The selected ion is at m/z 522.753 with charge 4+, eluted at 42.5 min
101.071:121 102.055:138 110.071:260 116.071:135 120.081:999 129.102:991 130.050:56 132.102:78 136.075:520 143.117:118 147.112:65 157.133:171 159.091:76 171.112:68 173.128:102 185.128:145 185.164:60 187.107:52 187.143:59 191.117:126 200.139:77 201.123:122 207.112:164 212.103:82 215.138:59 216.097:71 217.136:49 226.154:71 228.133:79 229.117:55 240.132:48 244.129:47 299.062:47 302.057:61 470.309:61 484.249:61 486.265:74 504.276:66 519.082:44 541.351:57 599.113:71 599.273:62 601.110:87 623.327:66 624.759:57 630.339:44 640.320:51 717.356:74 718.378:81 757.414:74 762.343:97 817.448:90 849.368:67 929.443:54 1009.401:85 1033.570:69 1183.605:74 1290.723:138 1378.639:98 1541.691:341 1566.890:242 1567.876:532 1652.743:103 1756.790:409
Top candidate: IAFSQYLQKC(+57.02)SYDEHAK, probability 0.99
Elemental formula: C93H138N24O29S
Protein: Albumin (Alb, P07724)
Position in protein: 49-65
Observed mass: 2086.983 Da
Identified fragments: 147.112 y1 | 484.249 y4 | 599.273 y5 | 762.343 y6 | 849.368 y7 | 1009.401 y8 | 1378.639 y11 | 1541.691 y12 | 1756.790 y14 | 185.128 b2 | 129.102 y1-H2O | 200.139 y2-H2O | 201.123 y2-NH3 | 1652.743 y13-NH3 | 157.133 a2 | 216.097 int. SQ | 101.071 imm(Q) | 102.055 imm(E) | 110.071 imm(H) | 120.081 imm(F) | 136.075 imm(Y)

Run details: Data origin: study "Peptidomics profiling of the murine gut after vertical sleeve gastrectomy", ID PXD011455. Sample origin: Mus musculus. Sample details: extract: 80% acetonitrile supernatant, HLB solid phase extraction, reduced and alkylated peptides. Peptides analyzed as is, no protease digest. Acquisition instrument: Q Exactive.